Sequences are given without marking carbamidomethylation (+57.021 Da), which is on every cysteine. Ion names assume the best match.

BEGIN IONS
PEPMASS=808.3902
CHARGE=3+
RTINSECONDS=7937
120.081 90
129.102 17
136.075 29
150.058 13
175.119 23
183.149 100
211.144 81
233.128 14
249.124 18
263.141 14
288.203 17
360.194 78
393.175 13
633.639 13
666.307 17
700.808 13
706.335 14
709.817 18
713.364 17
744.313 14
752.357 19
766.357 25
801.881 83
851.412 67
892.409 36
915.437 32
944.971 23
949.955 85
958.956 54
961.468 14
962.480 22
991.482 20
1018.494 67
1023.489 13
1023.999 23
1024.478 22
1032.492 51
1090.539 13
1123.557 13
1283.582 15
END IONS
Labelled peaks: 150.058 -> y1; 263.141 -> y2; 360.194 -> y3; 713.364 -> b6; 666.307 -> b11^2; 709.817 -> b12^2; 766.357 -> b13^2; 801.881 -> b14^2; 851.412 -> b15^2; 915.437 -> b16^2; 958.956 -> b17^2; 1032.492 -> b18^2; 700.808 -> b12-18^2; 949.955 -> b17-18^2; 1023.489 -> b18-18^2; 183.149 -> internal-PI-28; 211.144 -> internal-PI; 120.081 -> imm(F); 1023.999 -> b18-18^2+i
Candidate sequences:
1) IRRGN(+0.98)DECSIESIAVQSFPIM: 90%
Mods: deamidation on N5
Theoretical neutral mass: 2422.1621 Da
Precursor mass error: -5.5 ppm
Matched intensity: 67%
Bond coverage: 11 of 20
From protein: Dipeptidyl peptidase 1 (DPMN_120443, A0A9D4JS42)
Location: 446-466

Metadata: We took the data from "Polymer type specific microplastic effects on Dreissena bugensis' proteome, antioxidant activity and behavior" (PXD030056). The sample was taken from Dreissena rostriformis bugensis. Conditions of this sample: material: digestive gland. The digest was prepared with trypsin. Instrument | Q Exactive HF-X.